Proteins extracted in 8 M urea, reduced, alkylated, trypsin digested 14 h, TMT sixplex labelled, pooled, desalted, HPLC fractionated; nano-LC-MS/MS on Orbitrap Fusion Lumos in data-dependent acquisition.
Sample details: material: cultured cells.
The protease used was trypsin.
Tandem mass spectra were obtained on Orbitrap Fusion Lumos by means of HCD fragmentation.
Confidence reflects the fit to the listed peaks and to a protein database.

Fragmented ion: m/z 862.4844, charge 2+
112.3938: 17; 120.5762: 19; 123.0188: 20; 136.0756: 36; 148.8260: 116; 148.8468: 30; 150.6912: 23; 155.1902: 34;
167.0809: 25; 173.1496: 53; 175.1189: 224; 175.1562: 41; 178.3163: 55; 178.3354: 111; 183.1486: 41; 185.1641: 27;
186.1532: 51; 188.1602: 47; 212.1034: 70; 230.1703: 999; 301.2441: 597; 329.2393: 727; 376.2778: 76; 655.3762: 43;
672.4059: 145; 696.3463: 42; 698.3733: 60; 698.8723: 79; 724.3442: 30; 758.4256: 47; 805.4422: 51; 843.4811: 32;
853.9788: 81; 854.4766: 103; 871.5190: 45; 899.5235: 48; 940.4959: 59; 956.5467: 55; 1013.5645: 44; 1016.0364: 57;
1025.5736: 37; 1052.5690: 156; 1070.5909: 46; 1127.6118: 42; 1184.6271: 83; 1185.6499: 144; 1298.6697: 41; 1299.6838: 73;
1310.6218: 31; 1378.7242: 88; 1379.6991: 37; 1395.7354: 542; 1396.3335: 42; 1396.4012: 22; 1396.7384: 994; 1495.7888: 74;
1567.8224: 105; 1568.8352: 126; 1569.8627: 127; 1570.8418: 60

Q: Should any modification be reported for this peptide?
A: Yes, the following: a TMT 6/10/11-plex tag on the N-terminus.

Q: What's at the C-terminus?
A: Arginine, written R.

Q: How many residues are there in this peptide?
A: 17 residues in total.

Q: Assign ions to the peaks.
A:
230.1703  tag ion
329.2393  b1
301.2441  a1
1395.7354  y16
175.1189  y1
1052.5690  b11
672.4059  y6
854.4766  parent-NH3++ isotope
1378.7242  y16-NH3
1184.6271  y14
853.9788  parent-NH3++
698.8723  y16++ isotope
212.1034  internal-PN
698.3733  y16++
956.5467  y10
899.5235  y9
1070.5909  y12
1013.5645  y11
655.3762  y6-NH3
1127.6118  y13
1298.6697  y15

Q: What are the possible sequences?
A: [+229.1629]-VPNGGGGGGGLPISTVR
Probability correct: 0.99

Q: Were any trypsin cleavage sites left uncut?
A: It has none.